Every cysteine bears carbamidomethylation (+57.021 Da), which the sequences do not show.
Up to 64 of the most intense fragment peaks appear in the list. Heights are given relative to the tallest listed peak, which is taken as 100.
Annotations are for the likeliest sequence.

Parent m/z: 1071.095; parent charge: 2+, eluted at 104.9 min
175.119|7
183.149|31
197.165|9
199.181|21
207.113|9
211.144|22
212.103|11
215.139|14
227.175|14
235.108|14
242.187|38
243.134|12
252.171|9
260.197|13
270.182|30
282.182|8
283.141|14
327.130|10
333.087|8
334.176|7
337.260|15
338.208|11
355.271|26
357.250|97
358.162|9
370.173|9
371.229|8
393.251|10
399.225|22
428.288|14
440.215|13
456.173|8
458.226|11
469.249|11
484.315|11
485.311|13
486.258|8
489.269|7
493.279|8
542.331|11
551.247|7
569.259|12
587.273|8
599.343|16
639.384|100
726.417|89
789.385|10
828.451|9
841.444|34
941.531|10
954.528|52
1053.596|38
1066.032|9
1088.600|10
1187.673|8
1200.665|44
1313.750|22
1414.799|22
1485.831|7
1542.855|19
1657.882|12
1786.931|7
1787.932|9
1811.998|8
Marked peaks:
ion	m/z
internal PI-28	183.149
internal PI	211.144
internal PGG	212.103
internal TL	215.139
b2	242.187
internal LE	243.134
y2	260.197
internal API	282.182
internal PGGA	283.141
b3-18	337.260
b3	355.271
y3	357.250
internal LED	358.162
internal KLE	371.229
y4	428.288
b4	484.315
y5	485.311
internal KLED	486.258
internal PGGAPI	493.279
y6	542.331
b5	599.343
y7	639.384
y8	726.417
b8	828.451
y9	841.444
b9	941.531
y10	954.528
y11	1053.596
b10	1088.600
b11	1187.673
y12	1200.665
y13	1313.750
y14	1414.799
y15	1485.831
y16	1542.855
y17	1657.882
y18	1786.931
y18 isotope	1787.932
First choice: LKLEDGATLFVLDSPGGAPIK
Est. probability: 99%
Close rivals: none
PTMs: none | Molecular formula: C98H161N23O30 | Monoisotopic mass: 2140.1780 Da | Cleavages seen: 18 of 20 | Source protein: Autotransporter beta-domain protein (HMPREF0397_1283, D5RDJ8) | Species: Fusobacterium nucleatum | Observed mass: 2140.175 Da

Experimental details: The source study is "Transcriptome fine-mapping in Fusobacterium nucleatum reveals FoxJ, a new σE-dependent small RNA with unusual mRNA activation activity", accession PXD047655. The sample was obtained from Fusobacterium nucleatum subsp. nucleatum ATCC 23726. Conditions of this sample: strain: ATCC 23726; material: cells; genome: NZ_CP028109.1. Proteins were cut into peptides with trypsin. MS/MS on Orbitrap Fusion, fragmentation by HCD.